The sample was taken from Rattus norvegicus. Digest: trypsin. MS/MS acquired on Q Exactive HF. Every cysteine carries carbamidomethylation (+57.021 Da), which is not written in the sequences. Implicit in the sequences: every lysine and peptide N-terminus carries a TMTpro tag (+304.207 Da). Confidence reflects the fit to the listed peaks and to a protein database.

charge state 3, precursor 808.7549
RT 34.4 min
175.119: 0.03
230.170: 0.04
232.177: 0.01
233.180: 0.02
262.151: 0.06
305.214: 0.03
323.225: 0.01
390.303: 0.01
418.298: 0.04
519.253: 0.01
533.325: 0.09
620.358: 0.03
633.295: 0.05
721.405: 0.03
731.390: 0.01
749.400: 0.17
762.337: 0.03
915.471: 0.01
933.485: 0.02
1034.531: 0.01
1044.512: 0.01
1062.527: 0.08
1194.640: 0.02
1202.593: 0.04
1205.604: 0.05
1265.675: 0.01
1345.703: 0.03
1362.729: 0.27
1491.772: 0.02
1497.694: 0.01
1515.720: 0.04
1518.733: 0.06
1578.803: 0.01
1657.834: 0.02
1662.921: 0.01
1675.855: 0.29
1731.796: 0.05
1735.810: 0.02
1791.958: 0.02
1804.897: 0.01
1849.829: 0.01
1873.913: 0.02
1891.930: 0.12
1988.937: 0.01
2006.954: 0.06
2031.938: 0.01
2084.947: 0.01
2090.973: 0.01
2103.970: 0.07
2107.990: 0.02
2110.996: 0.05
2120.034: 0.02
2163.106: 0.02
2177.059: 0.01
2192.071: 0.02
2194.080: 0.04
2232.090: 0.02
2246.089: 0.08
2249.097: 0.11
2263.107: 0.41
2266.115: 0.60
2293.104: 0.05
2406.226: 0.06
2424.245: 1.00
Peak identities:
- prec, 2424.245
- y12, 1675.855
- y9, 1362.729
- b4, 749.400
- y14, 1891.930
- b2, 533.325
- b7, 1062.527
- y2, 262.151
- y15, 2006.954
- y5, 633.295
- b1, 418.298
- b3, 620.358
- y1, 175.119
- a4, 721.405
- cleaved tag, 305.214
- y9-NH3, 1345.703
- y6, 762.337
- b6, 933.485
- y10, 1491.772
- y7, 1194.640
- b14, 2163.106
- y12-H2O, 1657.834
- y14-H2O, 1873.913
- b11, 1791.958
- a7, 1034.531
- y13, 1804.897
- a1, 390.303
- b10, 1662.921
- b7-H2O, 1044.512
- y11, 1578.803
- y8, 1265.675
- y4, 519.253
- b6-H2O, 915.471
- b4-H2O, 731.390
- y15-H2O, 1988.937
Peptide call: LDSEPSEPAKENQESR (prob. 99%)
Mods: only the fixed ones | Elemental formula: C89[13C]14H168N24[15N]4O38 | Calculated monoisotopic mass: 2423.2425 Da | Error: +0.1 ppm | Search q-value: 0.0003 | Precursor neutral mass: 2423.243 Da | Residues the ladder does not order: Q13-E14